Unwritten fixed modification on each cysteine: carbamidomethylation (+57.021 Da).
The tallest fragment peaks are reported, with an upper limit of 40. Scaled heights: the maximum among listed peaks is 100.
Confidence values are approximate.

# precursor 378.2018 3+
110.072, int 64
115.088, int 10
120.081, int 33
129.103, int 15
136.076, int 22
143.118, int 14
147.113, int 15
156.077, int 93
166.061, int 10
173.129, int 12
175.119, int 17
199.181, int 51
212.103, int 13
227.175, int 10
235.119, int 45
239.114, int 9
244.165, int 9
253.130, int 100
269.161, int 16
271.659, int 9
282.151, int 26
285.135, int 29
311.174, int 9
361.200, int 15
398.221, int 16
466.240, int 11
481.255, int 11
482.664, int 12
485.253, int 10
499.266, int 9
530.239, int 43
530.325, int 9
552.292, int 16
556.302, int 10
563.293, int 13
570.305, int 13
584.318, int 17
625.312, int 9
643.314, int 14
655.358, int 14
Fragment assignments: {"156.077": "y1 +H", "253.130": "y2 +P", "466.240": "y4 +NV", "563.293": "y5 +P", "282.151": "y5++", "398.221": "b3 +LFH", "499.266": "b4 +T", "570.305": "b5 +A", "235.119": "y2-H2O", "481.255": "b4-H2O", "552.292": "b5-H2O", "212.103": "internal PN", "239.114": "internal HT", "285.135": "internal FH", "311.174": "internal PNV", "110.072": "imm(H)", "120.081": "imm(F)"}
What it could be:
#1 LFHTAPNVPH (very strong, 99%)
Mods: none
Calculated mass: 1131.5825 Da
Precursor mass error: +0.9 ppm
Cleavages seen: 6 of 9
Precursor neutral mass: 1131.584 Da
Residues the ladder does not order: L1-H3, N7-V8

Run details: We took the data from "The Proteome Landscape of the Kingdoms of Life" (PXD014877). Proteins were digested with trypsin. The instrument was Q Exactive, and the fragmentation method was HCD.